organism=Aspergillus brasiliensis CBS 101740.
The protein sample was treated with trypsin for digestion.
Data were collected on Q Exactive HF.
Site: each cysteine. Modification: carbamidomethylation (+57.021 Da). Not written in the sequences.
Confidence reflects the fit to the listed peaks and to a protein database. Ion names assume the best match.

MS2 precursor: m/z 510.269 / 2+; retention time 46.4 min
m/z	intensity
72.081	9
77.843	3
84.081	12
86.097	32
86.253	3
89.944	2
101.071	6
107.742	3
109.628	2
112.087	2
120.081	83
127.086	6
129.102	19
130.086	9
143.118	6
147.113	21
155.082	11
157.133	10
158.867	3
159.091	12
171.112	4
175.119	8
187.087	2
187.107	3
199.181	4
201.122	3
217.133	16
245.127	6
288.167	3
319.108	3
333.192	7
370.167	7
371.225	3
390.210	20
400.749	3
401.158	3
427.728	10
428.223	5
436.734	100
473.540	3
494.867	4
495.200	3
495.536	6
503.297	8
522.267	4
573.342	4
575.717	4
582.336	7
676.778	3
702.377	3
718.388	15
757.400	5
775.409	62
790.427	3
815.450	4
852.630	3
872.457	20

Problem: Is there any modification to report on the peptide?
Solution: No, none.

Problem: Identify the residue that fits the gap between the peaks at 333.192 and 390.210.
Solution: Measured gap 57.018 versus residue mass 57.021: a match to glycine (G).

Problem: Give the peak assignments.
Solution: 147.113 [y1] | 333.192 [y2] | 390.210 [y3] | 503.297 [y4] | 718.388 [y6] | 775.409 [y7] | 872.457 [y8] | 436.734 [y8 2+] | 245.127 [b2] | 129.102 [y1-H2O] | 130.086 [y1-NH3] | 757.400 [y7-H2O] | 427.728 [y8-H2O 2+] | 428.223 [y8-NH3 2+] | 217.133 [a2] | 127.086 [PG-CO internal] | 143.118 [LG-CO internal] | 155.082 [PG internal] | 171.112 [LG internal] | 84.081 [Imm-K-NH3] | 86.097 [Imm-L/I] | 101.071 [Imm-Q] | 120.081 [Imm-F] | 159.091 [Imm-W]

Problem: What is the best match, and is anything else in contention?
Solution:
1. FPGSQLGWK [99%]

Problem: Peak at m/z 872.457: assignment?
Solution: m/z: 872.457 | Ion: y8 | Description: the last 8 residues (PGSQLGWK), charge 1+

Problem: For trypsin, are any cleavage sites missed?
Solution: No site was missed.

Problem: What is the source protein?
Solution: Peptidase metallopeptidase domain-containing protein (ASPBRDRAFT_36076, A0A1L9UZ32), residues 257 to 265.

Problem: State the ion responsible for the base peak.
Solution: The ion y8 2+ gives the peak at m/z 436.734; it corresponds to the last 8 residues (PGSQLGWK), charge 2+.